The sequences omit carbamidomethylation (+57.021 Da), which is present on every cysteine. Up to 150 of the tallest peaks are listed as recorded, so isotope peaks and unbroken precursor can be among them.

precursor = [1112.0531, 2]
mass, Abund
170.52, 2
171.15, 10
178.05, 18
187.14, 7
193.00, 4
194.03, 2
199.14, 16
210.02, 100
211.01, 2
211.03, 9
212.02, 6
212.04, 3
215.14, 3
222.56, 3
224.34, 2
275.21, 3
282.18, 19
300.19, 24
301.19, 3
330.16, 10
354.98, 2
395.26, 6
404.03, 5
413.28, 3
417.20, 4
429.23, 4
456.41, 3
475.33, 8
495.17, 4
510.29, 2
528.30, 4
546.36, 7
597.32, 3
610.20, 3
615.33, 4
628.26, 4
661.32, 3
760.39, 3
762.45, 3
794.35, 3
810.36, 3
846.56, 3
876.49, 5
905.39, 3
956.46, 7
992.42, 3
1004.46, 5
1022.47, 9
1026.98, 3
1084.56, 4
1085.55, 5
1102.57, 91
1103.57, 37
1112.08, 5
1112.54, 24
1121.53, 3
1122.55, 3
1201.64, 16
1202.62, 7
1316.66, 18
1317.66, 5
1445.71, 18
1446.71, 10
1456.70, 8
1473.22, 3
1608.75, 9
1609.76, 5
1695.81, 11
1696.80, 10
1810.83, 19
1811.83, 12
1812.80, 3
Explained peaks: 275.21 [y2 +KK], 475.33 [y4 +SL], 546.36 [y5 +A], 762.45 [y7 +SE], 876.49 [y8 +N], 1102.57 [y10 +PE], 1201.64 [y11 +V], 1316.66 [y12 +D], 1445.71 [y13 +E], 1608.75 [y14 +Y], 1695.81 [y15 +S], 1810.83 [y16 +D], 199.14 [b2 +VV], 300.19 [b3 +T], 413.28 [b4 +I], 528.30 [b5 +D], 615.33 [b6 +S], 1022.47 [b9 +YED], 1121.53 [b10 +V], 1084.56 [y10-H2O], 1085.55 [y10-NH3], 282.18 [b3-H2O], 395.26 [b4-H2O], 510.29 [b5-H2O], 597.32 [b6-H2O], 760.39 [b7-H2O], 1004.46 [b9-H2O], 171.15 [a2], 187.14 [internal TI-CO], 215.14 [internal TI], 330.16 [internal TID], 417.20 [internal TIDS], 429.23 [internal VTID], 495.17 [internal DSYE], 628.26 [internal PENSEA], 301.19 [b3 isotope], 1103.57 [y10 isotope], 1317.66 [y12 isotope], 1446.71 [y13 isotope], 1609.76 [y14 isotope], 1811.83 [y16 isotope]
First choice: VVTIDSYEDVPENSEASLKK
Estimated confidence: confident, 99%
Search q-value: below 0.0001; Precursor neutral mass: 2222.092 Da; Order taken from the database: P11-E12, S14-E15, S17-L18

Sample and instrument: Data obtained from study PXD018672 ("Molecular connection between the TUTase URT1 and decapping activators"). The sample derives from Arabidopsis thaliana. Protein cleavage by trypsin.